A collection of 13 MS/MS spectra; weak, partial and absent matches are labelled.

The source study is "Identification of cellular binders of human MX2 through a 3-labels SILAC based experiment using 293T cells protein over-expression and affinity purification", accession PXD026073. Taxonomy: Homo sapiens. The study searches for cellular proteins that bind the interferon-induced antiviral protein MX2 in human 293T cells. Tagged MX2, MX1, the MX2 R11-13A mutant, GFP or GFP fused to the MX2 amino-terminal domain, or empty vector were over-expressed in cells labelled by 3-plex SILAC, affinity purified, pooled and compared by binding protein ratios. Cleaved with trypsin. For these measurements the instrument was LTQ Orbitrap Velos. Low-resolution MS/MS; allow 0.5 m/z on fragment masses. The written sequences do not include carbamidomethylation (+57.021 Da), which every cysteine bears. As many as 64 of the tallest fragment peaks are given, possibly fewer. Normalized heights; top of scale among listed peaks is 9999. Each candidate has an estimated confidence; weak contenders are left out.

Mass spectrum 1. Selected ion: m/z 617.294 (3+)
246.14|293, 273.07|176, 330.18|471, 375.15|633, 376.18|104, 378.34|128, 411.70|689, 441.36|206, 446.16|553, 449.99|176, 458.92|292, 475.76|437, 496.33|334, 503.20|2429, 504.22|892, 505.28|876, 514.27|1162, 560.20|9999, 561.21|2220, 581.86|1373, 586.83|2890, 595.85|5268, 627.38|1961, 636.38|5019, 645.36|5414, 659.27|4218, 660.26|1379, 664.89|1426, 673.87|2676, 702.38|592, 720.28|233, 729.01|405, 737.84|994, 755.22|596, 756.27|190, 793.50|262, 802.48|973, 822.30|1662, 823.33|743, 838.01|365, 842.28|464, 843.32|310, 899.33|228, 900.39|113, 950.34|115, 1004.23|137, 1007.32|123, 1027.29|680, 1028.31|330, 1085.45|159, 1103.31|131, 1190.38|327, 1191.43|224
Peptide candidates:
* (+42.01)-DCEGRYLAPSGPSGTLK, probability 35%
Fragment annotation: y12++ (595.85); y7 (659.27); y12-H2O++ (586.83); y11++ (514.27); y14++ (702.38); y7++ (330.18); y16-H2O++ (838.01)

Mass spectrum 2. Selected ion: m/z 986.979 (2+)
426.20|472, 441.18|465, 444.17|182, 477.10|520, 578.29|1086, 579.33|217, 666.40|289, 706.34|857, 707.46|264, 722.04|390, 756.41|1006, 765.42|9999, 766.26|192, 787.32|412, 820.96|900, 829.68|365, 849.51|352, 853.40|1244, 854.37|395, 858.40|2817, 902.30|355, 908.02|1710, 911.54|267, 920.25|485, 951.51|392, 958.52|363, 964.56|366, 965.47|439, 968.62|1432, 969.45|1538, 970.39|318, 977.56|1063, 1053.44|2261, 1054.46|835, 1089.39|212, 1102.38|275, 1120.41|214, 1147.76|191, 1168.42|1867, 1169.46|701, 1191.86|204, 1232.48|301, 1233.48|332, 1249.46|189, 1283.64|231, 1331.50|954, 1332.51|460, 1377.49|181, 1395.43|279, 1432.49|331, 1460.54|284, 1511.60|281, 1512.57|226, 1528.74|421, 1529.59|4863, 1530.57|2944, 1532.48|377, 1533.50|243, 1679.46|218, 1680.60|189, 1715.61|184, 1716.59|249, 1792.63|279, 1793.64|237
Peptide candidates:
* GTVGEPTYDAEFQHFLR(+6.02), probability 99%
Formula: C83[13C]6H127N23O28; Monoisotopic mass: 1971.9422 Da; Taxon: Homo sapiens
Fragment annotation: y12++ (765.42); y12 (1529.59); y12 isotope (1530.57); y14++ (858.40); y8 (1053.44); y9 (1168.42); y15++ (908.02); y6 (853.40); y4 (578.29); y12-H2O++ (756.41); y10 (1331.50); y13-H2O++ (820.96); y5 (706.34); y8 isotope (1054.46); y9 isotope (1169.46); b9 (920.25); b5-H2O (426.20); y3 (441.18); y10 isotope (1332.51); y7-NH3 (965.47); b8-H2O (787.32); y6 isotope (854.37); b14 (1532.48); y16++ (958.52); b9-H2O (902.30); y11 (1432.49); y10++ (666.40); y12-H2O (1511.60); b13 (1395.43); b16 (1792.63); b11-H2O (1102.38); y5 isotope (707.46); b14 isotope (1533.50); b16 isotope (1793.64); y4 isotope (579.33); b11 (1120.41); b12-H2O (1249.46); b5 (444.17); b13-H2O (1377.49)

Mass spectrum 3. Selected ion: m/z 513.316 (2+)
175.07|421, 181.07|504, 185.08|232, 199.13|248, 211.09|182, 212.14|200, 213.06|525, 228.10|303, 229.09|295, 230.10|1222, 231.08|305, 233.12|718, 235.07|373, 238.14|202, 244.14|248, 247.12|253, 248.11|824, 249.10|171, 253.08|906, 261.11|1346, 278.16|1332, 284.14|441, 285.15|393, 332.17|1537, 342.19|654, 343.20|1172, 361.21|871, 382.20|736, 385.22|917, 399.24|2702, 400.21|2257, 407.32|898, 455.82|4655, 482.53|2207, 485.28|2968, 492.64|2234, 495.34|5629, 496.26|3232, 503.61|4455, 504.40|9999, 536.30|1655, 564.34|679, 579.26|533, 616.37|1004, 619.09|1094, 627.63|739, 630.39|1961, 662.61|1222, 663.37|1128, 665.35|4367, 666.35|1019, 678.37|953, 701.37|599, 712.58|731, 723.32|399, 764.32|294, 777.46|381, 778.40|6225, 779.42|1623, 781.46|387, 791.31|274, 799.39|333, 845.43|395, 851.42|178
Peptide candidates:
* DK(+4.03)LEEILR(+6.02), probability 98%
Formula: C38[13C]6H74[2H]4N12O15; Monoisotopic mass: 1024.6162 Da
Fragment annotation: precursor-H2O++ (504.40); y6 (778.40); y7++ (455.82); y5 (665.35); y4 (536.30); y6 isotope (779.42); b2-H2O (230.10); b3-H2O (343.20); b5 (619.09); y5 isotope (666.35); y3 (407.32); b3 (361.21); b2 (248.11); y1 (181.07); b7 (845.43)

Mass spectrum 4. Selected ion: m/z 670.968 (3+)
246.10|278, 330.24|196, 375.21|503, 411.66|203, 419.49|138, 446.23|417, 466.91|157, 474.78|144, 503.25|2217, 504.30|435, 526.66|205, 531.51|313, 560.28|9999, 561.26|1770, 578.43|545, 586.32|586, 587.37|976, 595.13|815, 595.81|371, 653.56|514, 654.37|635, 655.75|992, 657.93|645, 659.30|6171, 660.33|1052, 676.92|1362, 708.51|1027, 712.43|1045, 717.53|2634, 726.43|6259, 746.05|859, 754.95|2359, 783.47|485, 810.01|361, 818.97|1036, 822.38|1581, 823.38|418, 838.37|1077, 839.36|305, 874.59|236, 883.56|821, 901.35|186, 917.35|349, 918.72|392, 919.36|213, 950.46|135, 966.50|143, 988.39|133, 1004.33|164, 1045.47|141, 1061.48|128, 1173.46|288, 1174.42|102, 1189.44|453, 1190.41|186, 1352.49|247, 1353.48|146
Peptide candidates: no peptide assigned

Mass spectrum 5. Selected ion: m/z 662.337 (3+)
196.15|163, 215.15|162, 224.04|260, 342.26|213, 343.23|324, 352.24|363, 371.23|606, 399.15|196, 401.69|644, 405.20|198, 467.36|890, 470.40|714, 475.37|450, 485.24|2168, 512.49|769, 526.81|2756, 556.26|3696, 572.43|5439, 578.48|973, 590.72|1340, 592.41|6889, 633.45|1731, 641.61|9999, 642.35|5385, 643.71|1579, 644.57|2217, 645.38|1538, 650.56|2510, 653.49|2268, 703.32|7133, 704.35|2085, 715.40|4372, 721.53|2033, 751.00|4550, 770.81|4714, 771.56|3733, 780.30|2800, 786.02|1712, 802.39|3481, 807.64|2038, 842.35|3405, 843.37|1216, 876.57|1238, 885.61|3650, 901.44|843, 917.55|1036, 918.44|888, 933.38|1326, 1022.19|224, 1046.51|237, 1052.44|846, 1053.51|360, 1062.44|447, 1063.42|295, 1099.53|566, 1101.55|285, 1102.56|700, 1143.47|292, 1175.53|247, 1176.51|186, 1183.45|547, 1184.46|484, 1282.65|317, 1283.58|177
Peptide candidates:
* DFNR(+10.01)EGLPLMVFANWR(+10.01), probability 99%
Formula: C78[13C]12H133N17[15N]8O23S; Monoisotopic mass: 1983.9892 Da; Taxon: Homo sapiens
Fragment annotation: b11++ (641.61); y5 (703.32); b10++ (592.41); y9++ (572.43); b13++ (751.00); b12++ (715.40); y4 (556.26); y6 (802.39); b7 (842.35); b9++ (526.81); y3 (485.24); y5 isotope (704.35); b14++ (807.64); y7 (933.38); b7 isotope (843.37); y7++ (467.36); b9 (1052.44); b15++ (901.44); b8++ (470.40); y6++ (401.69); y2 (371.23); b10 (1183.45); b10 isotope (1184.46); y5++ (352.24); b9 isotope (1053.51); b11 (1282.65); y9 (1143.47); y8 (1046.51); b11 isotope (1283.58)

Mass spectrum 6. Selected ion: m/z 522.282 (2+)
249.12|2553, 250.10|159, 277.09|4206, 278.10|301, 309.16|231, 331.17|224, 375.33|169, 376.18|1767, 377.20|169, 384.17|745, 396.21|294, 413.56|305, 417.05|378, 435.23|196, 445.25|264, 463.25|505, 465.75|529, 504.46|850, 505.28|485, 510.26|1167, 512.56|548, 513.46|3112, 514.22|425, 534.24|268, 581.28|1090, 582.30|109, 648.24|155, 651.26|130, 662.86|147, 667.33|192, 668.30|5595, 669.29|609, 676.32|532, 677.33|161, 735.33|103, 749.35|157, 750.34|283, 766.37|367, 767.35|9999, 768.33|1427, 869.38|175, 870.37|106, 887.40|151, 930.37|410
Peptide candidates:
* IYVSANSGAR(+6.02), probability 99%
Formula: C38[13C]6H72N14O15; Monoisotopic mass: 1042.5503 Da; Taxon: Homo sapiens
Fragment annotation: y8 (767.35); y7 (668.30); b2 (277.09); precursor-H2O++ (513.46); a2 (249.12); b3 (376.18); y8 isotope (768.33); y5 (510.26); y6 (581.28); y8++ (384.17); y7 isotope (669.29); y9++ (465.75); b4 (463.25); y9 (930.37); y4 (396.21); y8-NH3 (750.34); b5 (534.24); b4-H2O (445.25); y3 (309.16); b3 isotope (377.20); y6 isotope (582.30); b7 (735.33)

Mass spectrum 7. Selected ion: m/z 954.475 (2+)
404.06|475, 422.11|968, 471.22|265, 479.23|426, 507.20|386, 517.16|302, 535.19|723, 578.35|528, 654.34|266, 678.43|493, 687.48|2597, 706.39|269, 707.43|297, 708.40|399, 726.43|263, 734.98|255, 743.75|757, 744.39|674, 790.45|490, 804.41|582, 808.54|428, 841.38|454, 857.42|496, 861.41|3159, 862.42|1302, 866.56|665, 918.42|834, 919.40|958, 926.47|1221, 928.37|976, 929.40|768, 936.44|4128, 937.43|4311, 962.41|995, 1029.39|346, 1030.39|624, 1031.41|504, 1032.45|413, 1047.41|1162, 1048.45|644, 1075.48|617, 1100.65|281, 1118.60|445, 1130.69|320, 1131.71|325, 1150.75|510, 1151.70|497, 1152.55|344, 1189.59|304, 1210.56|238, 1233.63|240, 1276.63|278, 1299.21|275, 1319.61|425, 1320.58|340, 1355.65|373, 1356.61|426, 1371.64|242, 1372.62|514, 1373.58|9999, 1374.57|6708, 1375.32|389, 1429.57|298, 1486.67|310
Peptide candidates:
* EYEIPSNLTPADVFFR(+10.01), probability 98%
Formula: C82[13C]6H128N16[15N]4O27; Monoisotopic mass: 1906.9340 Da; Taxon: Homo sapiens
Fragment annotation: y12 (1373.58); y12 isotope (1374.57); y7 (861.41); y12++ (687.48); y7 isotope (862.42); b9 (1047.41); y8 (962.41); b8-H2O (928.37); b3 (422.11); a8 (918.42); b4 (535.19); b9 isotope (1048.45); b9-NH3 (1030.39); y9 (1075.48); y4 (578.35); b9-NH3 isotope (1031.41); b3-H2O (404.06); y14++ (808.54); y3 (479.23); y12-NH3 (1356.61); a4 (507.20); y12-H2O (1355.65); b9-H2O (1029.39); y13 (1486.67); y10 (1189.59); b4-H2O (517.16); b13 (1429.57); y11 (1276.63)

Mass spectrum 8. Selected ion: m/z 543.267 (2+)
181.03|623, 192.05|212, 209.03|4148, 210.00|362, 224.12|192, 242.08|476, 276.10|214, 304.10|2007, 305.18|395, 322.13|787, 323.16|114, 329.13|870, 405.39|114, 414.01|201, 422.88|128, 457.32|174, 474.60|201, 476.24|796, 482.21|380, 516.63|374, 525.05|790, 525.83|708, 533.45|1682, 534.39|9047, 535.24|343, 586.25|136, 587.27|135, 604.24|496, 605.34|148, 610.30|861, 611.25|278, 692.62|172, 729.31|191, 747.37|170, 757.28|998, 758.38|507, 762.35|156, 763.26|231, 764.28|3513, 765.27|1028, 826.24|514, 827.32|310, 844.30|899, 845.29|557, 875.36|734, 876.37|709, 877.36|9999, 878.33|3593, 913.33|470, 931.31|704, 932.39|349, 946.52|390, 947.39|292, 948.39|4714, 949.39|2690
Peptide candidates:
* HALCQFSSK(+8.01), probability 99%
Formula: C40[13C]6H72N12[15N]2O14S; Monoisotopic mass: 1084.5215 Da; Taxon: Homo sapiens
Fragment annotation: y7 (877.36); precursor-H2O++ (534.39); y8 (948.39); b2 (209.03); y7 isotope (878.33); y6 (764.28); y8 isotope (949.39); b3-H2O (304.10); y6 isotope (765.27); b6 (757.28); b7 (844.30); y3 (329.13); b5 (610.30); y4 (476.24); b3 (322.13); b8 (931.31); a2 (181.03); b7 isotope (845.29); b7-H2O (826.24); b6 isotope (758.38); y5 (604.24); y2 (242.08); b8-H2O (913.33); b4 (482.21); b8 isotope (932.39); b5 isotope (611.25); b2-NH3 (192.05); y5 isotope (605.34); y5-H2O (586.25)

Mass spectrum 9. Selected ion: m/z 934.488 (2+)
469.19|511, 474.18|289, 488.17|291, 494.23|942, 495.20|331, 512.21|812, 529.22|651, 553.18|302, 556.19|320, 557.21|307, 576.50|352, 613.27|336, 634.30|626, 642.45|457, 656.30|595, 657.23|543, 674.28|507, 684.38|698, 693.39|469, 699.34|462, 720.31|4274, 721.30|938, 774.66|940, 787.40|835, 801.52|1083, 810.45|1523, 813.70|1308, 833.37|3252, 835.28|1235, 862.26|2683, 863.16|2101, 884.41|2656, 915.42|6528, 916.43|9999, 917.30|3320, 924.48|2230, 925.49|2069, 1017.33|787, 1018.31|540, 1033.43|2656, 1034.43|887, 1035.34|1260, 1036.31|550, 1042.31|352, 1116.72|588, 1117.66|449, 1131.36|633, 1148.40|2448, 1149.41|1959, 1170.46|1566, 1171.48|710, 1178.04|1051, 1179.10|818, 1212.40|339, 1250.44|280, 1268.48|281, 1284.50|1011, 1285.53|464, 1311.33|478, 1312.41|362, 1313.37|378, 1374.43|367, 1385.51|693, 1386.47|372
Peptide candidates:
* TFAYTNHTVLPEALER(+6.02), probability 99%
Formula: C78[13C]6H128N22O26; Monoisotopic mass: 1866.9571 Da; Taxon: Homo sapiens
Fragment annotation: y8-NH3 (915.42); y6 (720.31); y7 (833.37); y9 (1033.43); b10 (1148.40); b10 isotope (1149.41); y10 (1170.46); y14++ (810.45); b9 (1035.34); b7 (835.28); y14-H2O++ (801.52); y11 (1284.50); y4 (494.23); y6 isotope (721.30); y9 isotope (1034.43); b9-H2O (1017.33); y10 isotope (1171.48); b10-NH3 (1131.36); b9 isotope (1036.31); y12++ (693.39); y11 isotope (1285.53); b12 (1374.43); y4 isotope (495.20); a5 (556.19)

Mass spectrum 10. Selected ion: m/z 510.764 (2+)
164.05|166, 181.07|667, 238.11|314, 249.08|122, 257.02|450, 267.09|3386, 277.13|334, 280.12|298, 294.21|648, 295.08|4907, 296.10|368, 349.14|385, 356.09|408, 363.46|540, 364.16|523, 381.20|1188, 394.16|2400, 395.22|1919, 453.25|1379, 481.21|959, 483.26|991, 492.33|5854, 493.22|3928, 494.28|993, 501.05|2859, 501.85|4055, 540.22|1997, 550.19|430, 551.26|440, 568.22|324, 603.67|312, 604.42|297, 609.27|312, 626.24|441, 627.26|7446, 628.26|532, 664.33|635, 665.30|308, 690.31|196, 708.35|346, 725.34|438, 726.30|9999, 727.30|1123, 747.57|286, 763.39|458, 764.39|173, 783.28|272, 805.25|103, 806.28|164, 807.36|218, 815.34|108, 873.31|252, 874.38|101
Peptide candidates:
* FFVSSSQGR(+6.02), probability 99%
Formula: C39[13C]6H67N13O14; Monoisotopic mass: 1019.5132 Da; Taxon: Homo sapiens
Fragment annotation: y7 (726.30); y6 (627.26); b2 (295.08); precursor-H2O++ (501.85); a2 (267.09); b3 (394.16); y5 (540.22); y4 (453.25); y7 isotope (727.30); b4 (481.21); y1 (181.07); y6 isotope (628.26); b5-H2O (550.19); y3-NH3 (349.14); y7-H2O (708.35); b2-H2O (277.13); b5 (568.22); y2 (238.11); y6-H2O (609.27); b7 (783.28); y8 (873.31); y1-NH3 (164.05); y8 isotope (874.38)

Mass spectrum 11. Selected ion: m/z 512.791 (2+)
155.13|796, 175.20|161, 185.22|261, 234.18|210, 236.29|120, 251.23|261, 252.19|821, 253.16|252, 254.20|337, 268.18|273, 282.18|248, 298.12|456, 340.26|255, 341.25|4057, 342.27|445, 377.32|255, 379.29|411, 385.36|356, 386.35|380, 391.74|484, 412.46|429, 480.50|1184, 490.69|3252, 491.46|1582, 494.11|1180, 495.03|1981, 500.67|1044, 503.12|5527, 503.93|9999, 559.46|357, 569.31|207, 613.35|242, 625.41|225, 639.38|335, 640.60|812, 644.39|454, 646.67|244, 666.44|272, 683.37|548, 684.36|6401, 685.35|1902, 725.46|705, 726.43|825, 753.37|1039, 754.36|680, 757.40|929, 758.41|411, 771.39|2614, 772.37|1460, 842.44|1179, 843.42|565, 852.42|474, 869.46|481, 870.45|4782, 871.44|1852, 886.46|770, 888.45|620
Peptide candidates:
* TR(+10.01)LTSDSVK(+8.01), probability 99%
Formula: C29[13C]12H75N7[15N]6O16; Monoisotopic mass: 1023.5679 Da; Taxon: Homo sapiens
Fragment annotation: precursor-H2O++ (503.93); b6 (684.36); b8 (870.45); y3 (341.25); b7 (771.39); b6 isotope (685.35); b8 isotope (871.44); b7 isotope (772.37); a8 (842.44); b7-H2O (753.37); y7 (757.40); y1 (155.13); b8-H2O (852.42); y6 (644.39); y7++ (379.29); y7 isotope (758.41); y2 (254.20); b2 (268.18); b6-H2O (666.44); b2-NH3 (251.23); b5 (569.31); y2-H2O (236.29)

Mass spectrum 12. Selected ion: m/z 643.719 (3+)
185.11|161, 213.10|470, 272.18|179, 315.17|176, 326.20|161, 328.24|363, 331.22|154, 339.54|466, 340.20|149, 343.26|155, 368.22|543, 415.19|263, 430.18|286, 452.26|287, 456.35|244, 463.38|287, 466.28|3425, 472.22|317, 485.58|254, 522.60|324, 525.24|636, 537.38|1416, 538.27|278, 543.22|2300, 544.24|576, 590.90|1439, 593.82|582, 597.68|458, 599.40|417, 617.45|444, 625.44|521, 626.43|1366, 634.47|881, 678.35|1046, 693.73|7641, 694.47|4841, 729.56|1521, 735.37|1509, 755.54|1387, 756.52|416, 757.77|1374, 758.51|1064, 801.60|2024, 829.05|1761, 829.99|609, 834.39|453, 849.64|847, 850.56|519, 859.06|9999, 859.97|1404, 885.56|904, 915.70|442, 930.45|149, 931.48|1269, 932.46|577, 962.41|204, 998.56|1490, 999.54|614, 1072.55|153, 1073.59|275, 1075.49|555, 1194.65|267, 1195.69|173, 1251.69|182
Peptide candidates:
* VLDSGAPIK(+4.03)IPVGPETLGR(+6.02), probability 99%
Formula: C80[13C]6H143[2H]4N23O26; Monoisotopic mass: 1928.1340 Da; Taxon: Homo sapiens
Fragment annotation: y17++ (859.06); y13++ (693.73); y9++ (466.28); b6 (543.22); y16++ (801.60); y14++ (729.56); y7 (735.37); b10 (998.56); y15++ (757.77); b13++ (626.43); y9 (931.48); y6 (678.35); b9 (885.56); b6-H2O (525.24); b10 isotope (999.54); y9 isotope (932.46); b6 isotope (544.24); y7++ (368.22); b2 (213.10); y8 (834.39); b13-H2O++ (617.45); y18++ (915.70); b3 (328.24); b5 (472.22); y4 (452.26); b12 (1194.65); b4 (415.19); b13 (1251.69); b12 isotope (1195.69); a2 (185.11)

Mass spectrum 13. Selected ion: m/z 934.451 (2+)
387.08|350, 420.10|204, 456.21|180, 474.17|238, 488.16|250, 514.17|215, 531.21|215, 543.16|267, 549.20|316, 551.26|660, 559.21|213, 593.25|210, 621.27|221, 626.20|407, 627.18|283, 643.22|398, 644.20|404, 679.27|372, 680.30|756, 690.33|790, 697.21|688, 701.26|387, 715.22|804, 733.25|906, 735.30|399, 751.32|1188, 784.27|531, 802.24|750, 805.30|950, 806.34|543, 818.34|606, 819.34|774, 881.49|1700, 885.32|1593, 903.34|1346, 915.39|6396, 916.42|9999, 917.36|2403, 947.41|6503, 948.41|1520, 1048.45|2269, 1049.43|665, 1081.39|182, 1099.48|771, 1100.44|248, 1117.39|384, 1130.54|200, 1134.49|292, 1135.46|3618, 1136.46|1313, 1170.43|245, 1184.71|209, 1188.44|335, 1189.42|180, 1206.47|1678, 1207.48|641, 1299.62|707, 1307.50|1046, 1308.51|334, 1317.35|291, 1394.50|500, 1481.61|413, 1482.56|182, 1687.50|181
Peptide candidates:
* SPSDSSTASTPVAEQIER(+6.02), probability 99%
Formula: C69[13C]6H124N22O33; Monoisotopic mass: 1866.8902 Da; Taxon: Homo sapiens
Fragment annotation: y8 (947.41); y10 (1135.46); y9 (1048.45); y11 (1206.47); y8 isotope (948.41); b10-H2O (903.34); y10 isotope (1136.46); y6 (751.32); y12 (1307.50); b8 or y6-H2O (733.25); b8-H2O (715.22); b12-H2O (1099.48); y5 (680.30); b9-H2O (802.24); y9 isotope (1049.43); y4 (551.26); y11 isotope (1207.48); y13 (1394.50); y14 (1481.61); b7-H2O (644.20); b12 (1117.39); b4 (387.08); b13 (1188.44); y12 isotope (1308.51); b14 (1317.35); b6-H2O (543.16); b12-H2O isotope (1100.44); b13-H2O (1170.43); b5 (474.17); y14 isotope (1482.56); b5-H2O (456.21)